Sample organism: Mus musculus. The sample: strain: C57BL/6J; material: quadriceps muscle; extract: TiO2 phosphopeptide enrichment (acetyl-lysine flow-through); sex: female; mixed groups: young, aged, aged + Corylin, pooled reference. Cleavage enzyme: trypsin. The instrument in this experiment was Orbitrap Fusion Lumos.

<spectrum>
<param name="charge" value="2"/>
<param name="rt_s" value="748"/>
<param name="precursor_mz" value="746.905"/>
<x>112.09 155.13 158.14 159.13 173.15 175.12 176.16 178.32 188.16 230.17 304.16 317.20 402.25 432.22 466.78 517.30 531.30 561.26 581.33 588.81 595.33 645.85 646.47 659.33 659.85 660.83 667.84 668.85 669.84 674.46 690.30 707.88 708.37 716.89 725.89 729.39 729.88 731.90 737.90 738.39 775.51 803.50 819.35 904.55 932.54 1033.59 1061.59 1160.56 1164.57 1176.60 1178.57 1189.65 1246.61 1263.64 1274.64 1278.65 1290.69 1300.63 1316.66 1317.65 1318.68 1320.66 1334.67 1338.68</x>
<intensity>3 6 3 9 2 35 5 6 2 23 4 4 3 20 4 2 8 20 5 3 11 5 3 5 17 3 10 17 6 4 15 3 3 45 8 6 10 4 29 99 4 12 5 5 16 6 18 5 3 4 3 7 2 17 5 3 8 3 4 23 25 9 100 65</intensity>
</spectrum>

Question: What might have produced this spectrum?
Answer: {"(tmt)-SK(tmt)EEEQQ(deam)R": "99%"}

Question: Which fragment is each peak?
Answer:
175.12: y1
304.16: y2
432.22: y3
561.26: y4
690.30: y5
819.35: y6
1176.60: y7
588.81: y7^2+
317.20: b1
674.46: b2
803.50: b3
932.54: b4
466.78: b4^2+
1061.59: b5
531.30: b5^2+
1189.65: b6
595.33: b6^2+
1318.68: b7
659.85: b7^2+
646.47: a2
775.51: a3
904.55: a4
1033.59: a5
1290.69: a7
737.90: precursor-H2O^2+
738.39: precursor-NH3^2+
112.09: imm R-NH3
230.17: tag ion